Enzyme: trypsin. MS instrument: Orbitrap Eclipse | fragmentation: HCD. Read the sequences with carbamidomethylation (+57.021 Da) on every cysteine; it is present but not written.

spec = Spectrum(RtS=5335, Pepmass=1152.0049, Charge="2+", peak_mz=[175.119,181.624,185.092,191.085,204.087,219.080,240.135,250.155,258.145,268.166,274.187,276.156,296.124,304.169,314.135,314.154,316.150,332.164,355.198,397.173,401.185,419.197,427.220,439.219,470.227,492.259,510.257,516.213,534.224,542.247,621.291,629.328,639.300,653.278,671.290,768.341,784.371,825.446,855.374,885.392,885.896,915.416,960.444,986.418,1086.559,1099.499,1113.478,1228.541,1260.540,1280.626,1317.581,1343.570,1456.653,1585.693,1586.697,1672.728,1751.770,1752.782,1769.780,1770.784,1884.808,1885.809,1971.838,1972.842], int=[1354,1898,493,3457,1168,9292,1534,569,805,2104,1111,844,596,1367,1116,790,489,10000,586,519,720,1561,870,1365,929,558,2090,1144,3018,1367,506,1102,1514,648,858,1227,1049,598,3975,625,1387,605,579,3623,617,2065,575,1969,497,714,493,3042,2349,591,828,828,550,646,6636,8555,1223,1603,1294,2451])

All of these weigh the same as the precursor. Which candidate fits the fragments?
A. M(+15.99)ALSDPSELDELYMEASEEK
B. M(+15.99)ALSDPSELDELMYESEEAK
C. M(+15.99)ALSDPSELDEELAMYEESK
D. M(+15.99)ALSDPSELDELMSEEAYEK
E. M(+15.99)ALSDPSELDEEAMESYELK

Final answer: D, M(+15.99)ALSDPSELDELMSEEAYEK. Ion types: b and y; matched: 18 for A, 18 for B, 16 for C, 23 for D and 16 for E.

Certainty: very strong, 99%
Assignments: y2 (276.156); y3 (439.219); y4 (510.257); y5 (639.300); y6 (768.341); y7 (855.374); y8 (986.418); y9 (1099.499); y10 (1228.541); y11 (1343.570); y12 (1456.653); y13 (1585.693); y14 (1672.728); y15 (1769.780); y15(2+) (885.392); y16 (1884.808); y17 (1971.838); b2 (219.080); b3 (332.164); b4 (419.197); b5 (534.224); b9 (960.444); b12 (1317.581); y2-H2O (258.145); y5-H2O (621.291); y15-H2O (1751.770); b3-CH4SO (268.166); b3-H2O (314.154); b4-CH4SO (355.198); b4-H2O (401.185); b5-CH4SO (470.227); b5-H2O (516.213); a2 (191.085); a3 (304.169); int PS (185.092); int PSE-H2O (296.124); int PSE (314.135); int LSD (316.150); int PSEL (427.220); int PSELD (542.247); int PSELDE (671.290); y13 iso1 (1586.697); y15-H2O iso1 (1752.782); y15 iso1 (1770.784); y16 iso1 (1885.809); y17 iso1 (1972.842)